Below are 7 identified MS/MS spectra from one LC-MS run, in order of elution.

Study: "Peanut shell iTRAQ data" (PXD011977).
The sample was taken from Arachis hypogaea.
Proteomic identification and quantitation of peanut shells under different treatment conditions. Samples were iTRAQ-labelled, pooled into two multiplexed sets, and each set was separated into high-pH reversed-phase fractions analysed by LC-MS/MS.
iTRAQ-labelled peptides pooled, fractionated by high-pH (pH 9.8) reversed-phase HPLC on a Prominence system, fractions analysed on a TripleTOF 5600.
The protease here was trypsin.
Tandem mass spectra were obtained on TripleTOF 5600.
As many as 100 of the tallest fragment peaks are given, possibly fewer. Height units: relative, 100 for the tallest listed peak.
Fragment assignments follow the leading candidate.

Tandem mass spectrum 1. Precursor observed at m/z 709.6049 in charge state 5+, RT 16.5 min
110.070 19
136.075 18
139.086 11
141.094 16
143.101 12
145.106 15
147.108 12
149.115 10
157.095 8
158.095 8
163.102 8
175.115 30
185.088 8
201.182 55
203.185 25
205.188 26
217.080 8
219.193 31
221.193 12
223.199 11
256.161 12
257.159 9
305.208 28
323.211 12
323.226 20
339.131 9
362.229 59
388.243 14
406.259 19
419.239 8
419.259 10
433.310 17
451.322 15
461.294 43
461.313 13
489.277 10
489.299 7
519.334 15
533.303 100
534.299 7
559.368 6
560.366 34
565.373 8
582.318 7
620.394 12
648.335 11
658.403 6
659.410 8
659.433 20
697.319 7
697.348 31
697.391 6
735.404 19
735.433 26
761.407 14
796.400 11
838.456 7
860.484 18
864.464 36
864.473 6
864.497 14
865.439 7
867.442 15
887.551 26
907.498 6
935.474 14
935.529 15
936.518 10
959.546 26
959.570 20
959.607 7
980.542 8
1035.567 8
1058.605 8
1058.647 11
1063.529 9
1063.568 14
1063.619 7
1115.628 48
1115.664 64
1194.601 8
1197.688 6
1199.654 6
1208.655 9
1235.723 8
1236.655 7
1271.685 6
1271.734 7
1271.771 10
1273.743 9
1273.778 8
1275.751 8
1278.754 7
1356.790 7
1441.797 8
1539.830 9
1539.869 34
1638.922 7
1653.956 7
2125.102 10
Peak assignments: 1356.790 = y9 | 419.259 = b1 | 582.318 = b2 | 697.348 = b3 | 796.400 = b4 | 867.442 = b5 | 980.542 = b6 | 1208.655 = b8 | 158.095 = y1-NH3 | 1539.830 = y11-NH3 | 1273.743 = y17-H2O 2+ | 110.070 = Imm-H | 136.075 = Imm-Y
Match: (+304.21)-NYDVALEVHIK(+304.21)PAEHEK(+304.21)PSVVTR
Assignment confidence: 0.90
Probable second peptide in the scan: (+304.21)-GVVVIDGTTVR/2 at m/z 710.42, with 533.303 = y5 | 648.335 = y6 | 860.484 = y8 | 887.551 = b6

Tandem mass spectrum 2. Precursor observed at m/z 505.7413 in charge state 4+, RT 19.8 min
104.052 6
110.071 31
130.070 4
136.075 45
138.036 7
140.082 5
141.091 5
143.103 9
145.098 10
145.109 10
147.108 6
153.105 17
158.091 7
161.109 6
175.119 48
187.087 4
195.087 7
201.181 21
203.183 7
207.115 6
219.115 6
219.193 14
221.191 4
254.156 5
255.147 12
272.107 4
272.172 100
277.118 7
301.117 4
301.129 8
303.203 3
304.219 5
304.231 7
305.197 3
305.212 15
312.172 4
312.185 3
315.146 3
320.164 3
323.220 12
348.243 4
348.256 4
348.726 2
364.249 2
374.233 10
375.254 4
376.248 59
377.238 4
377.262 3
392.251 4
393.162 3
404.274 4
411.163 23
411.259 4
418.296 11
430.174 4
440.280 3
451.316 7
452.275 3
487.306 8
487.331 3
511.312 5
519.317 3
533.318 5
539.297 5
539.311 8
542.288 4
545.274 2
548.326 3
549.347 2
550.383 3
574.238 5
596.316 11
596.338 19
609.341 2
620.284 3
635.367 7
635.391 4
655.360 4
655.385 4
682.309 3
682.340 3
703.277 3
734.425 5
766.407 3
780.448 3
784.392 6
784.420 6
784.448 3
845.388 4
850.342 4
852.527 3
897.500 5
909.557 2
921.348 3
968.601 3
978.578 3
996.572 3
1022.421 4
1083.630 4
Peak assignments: 175.119 = y1 | 272.172 = y2 | 545.274 = y5 | 682.340 = y6 | 845.388 = y7 | 376.248 = b1 | 539.311 = b2 | 596.338 = b3 | 158.091 = y1-NH3 | 255.147 = y2-NH3 | 348.256 = a1 | 511.312 = a2 | 195.087 = int. HG | 277.118 = int. FE | 301.129 = int. YH | 411.163 = int. HGTD | 430.174 = int. EYH | 104.052 = Imm-M | 110.071 = Imm-H | 136.075 = Imm-Y | 305.212 = tag ion
Match: (+304.21)-AYGMTAFEYHGTDPR
Assignment confidence: 0.99

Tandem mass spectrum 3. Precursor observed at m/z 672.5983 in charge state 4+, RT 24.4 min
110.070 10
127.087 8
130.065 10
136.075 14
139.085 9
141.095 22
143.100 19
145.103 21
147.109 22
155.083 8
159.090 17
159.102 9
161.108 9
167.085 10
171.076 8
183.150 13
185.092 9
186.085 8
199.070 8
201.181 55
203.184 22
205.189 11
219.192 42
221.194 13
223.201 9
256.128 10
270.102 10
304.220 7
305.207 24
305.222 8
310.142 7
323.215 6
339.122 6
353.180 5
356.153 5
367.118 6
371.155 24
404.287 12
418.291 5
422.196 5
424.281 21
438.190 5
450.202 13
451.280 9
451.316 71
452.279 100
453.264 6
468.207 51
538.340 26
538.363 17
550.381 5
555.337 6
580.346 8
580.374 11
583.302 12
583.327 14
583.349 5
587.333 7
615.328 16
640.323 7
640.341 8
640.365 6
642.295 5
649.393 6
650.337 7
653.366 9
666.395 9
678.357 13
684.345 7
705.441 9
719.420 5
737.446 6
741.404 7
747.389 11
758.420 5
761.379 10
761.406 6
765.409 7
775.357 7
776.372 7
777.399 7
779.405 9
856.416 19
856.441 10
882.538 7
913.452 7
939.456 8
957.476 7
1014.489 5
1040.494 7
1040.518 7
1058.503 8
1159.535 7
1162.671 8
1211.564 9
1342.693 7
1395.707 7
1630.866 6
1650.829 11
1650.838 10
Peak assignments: 451.316 = y1 | 538.340 = y2 | 737.446 = y4 | 1162.671 = y8 | 452.279 = b1 | 583.327 = b2 | 640.341 = b3 | 856.416 = b5 | 957.476 = b6 | 1058.503 = b7 | 939.456 = b6-H2O | 1040.494 = b7-H2O | 424.281 = a1 | 256.128 = int. PGT | 353.180 = int. TPPG | 371.155 = int. PGTD | 468.207 = int. PPGTD
Match: (+304.21)-FMGTDTTPPGTDPLTNAQSK(+304.21)
Assignment confidence: 0.99

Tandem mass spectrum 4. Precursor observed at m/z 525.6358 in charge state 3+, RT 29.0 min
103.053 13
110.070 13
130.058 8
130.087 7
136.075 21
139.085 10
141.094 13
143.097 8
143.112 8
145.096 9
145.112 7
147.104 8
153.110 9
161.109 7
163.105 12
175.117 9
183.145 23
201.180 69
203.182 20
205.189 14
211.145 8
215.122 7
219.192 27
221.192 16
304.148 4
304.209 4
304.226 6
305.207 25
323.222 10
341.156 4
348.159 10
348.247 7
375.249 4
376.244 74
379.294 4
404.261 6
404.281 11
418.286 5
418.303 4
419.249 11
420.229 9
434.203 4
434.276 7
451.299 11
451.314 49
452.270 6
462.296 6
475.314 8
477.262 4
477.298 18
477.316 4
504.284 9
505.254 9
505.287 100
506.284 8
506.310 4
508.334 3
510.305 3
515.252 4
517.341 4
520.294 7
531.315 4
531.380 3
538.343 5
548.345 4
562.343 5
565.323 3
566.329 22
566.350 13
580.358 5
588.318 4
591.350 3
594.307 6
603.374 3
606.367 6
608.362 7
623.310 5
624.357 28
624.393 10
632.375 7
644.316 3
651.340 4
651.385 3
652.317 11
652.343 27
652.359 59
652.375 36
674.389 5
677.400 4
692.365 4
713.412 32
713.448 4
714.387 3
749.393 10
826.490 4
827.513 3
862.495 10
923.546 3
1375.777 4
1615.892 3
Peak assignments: 451.314 = y1 | 566.350 = y2 | 713.412 = y3 | 826.490 = y4 | 923.546 = y5 | 376.244 = b1 | 505.287 = b2 | 652.359 = b3 | 862.495 = b5 | 548.345 = y2-H2O | 477.298 = a2 | 624.357 = a3
Match: (+304.21)-AEFPIFDK(+304.21)
Assignment confidence: 0.99

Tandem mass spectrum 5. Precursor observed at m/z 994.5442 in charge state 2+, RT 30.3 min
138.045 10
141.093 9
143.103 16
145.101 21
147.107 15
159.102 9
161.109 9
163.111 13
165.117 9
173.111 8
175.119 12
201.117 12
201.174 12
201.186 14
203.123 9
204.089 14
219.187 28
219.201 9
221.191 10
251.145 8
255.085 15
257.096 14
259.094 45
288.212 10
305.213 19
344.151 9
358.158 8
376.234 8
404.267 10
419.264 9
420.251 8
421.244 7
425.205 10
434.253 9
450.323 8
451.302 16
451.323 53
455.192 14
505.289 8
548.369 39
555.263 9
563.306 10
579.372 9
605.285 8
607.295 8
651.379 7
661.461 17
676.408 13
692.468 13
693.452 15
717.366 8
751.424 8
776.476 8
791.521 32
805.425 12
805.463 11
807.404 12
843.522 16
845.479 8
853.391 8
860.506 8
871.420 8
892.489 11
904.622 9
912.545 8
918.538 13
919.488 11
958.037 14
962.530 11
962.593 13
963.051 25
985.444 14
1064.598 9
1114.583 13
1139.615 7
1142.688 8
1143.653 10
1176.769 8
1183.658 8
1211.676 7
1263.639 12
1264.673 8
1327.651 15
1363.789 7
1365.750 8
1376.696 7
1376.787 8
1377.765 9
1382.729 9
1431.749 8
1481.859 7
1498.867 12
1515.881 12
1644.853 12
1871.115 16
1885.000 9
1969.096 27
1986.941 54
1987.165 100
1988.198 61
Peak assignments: 451.323 = y1 | 548.369 = y2 | 661.461 = y3 | 776.476 = y4 | 1183.658 = y7 | 563.306 = b3 | 805.425 = b5 | 1327.651 = b9 | 1263.639 = b9-CH4SO | 305.213 = tag ion
Match: (+304.21)-GSNIELFM(+15.99)DIPK(+304.21)
Assignment confidence: 0.90

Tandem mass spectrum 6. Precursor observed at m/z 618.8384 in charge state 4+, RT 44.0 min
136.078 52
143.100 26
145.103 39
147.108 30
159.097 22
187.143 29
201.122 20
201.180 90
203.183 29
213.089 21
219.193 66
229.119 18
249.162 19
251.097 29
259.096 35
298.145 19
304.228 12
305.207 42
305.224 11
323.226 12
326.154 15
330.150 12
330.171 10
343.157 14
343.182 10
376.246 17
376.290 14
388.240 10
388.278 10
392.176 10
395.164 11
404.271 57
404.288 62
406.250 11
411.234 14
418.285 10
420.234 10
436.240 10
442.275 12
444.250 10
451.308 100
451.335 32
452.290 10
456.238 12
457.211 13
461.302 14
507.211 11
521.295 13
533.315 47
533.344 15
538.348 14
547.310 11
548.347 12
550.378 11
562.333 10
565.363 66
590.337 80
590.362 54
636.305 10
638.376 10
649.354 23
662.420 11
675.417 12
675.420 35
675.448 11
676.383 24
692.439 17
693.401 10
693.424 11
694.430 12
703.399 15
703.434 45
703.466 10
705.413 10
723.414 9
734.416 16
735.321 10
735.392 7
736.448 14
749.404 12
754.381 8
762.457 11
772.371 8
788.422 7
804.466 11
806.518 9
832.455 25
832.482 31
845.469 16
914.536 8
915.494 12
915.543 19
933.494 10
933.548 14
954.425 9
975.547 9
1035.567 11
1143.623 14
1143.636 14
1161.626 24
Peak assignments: 565.363 = y2 | 693.424 = y3 | 806.518 = y4 | 1035.567 = y6 | 404.288 = b1 | 533.315 = b2 | 590.337 = b3 | 703.434 = b4 | 832.482 = b5 | 1161.626 = b8 | 675.417 = y3-H2O | 676.383 = y3-NH3 | 933.494 = y13-NH3 2+ | 915.494 = b6-H2O | 1143.623 = b8-H2O | 376.290 = a1 | 507.211 = int. DYLD | 136.078 = Imm-Y
Match: (+304.21)-VEGLETLDYLDNLQNK(+304.21)
Assignment confidence: 0.99

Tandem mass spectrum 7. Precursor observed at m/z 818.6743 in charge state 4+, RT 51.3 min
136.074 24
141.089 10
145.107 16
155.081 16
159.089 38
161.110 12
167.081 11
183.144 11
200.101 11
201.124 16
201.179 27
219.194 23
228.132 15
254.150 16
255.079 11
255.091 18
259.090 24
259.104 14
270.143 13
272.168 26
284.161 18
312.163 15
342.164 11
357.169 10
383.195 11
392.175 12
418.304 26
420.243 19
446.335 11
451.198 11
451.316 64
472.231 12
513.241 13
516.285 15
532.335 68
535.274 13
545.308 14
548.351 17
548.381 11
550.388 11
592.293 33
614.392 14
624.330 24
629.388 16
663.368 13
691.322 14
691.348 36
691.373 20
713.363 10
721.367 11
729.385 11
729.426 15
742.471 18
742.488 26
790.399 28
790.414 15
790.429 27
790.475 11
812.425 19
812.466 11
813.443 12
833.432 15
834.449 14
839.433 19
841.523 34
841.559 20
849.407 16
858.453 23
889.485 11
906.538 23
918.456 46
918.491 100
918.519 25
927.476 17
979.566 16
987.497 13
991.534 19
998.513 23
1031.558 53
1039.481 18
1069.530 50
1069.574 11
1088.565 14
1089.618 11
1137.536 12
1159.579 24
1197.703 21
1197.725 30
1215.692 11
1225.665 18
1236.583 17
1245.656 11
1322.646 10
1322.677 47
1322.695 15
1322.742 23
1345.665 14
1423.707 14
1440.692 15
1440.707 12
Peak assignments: 451.316 = y1 | 614.392 = y2 | 858.453 = y4 | 987.497 = y5 | 1159.579 = y7 | 1345.665 = y8 | 420.243 = b1 | 592.293 = b3 | 691.348 = b4 | 790.429 = b5 | 918.491 = b6 | 1031.558 = b7 | 1215.692 = b9 | 663.368 = a4 | 284.161 = int. PSV | 136.074 = Imm-Y
Match: (+304.21)-DGDVVQIIAGAANDPSVWATEEDYK(+304.21)
Assignment confidence: 0.90